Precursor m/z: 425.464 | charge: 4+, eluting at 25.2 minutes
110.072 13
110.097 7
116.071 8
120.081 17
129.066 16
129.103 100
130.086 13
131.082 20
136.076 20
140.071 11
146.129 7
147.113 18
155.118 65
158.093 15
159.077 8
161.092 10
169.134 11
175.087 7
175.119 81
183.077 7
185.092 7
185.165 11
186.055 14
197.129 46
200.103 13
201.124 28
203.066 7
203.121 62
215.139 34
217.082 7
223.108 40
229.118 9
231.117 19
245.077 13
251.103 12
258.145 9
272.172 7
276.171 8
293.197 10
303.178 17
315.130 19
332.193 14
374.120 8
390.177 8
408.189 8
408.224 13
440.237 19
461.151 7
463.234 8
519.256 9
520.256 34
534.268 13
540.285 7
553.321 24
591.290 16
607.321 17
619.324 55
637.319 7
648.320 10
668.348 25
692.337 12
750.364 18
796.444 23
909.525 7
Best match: VETSDEEIKDLHQR [firm, 99%]
PTMs: none; Formula: C70H115N21O28; Protein: Epoxide hydrolase 1 (Ephx1, Q9D379); Protein positions: 53-66; Protein's organism: Mus musculus; Observed mass: 1697.827 Da; Residues whose order the peaks leave open: V1-E2, T3-E7
Identified fragments:
110.072  immonium H
158.093  y(1)-NH3
175.119  y(1)
201.124  a(2)
229.118  b(2)
303.178  y(2)
374.120  int. DEE
440.237  y(3)
461.151  int. SDEE
553.321  y(4)
668.348  y(5)
796.444  y(6)
909.525  y(7)

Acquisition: Biological source: Mus musculus. enzyme=trypsin. Mass spectrometer: Q Exactive HF. Fragmentation method: HCD.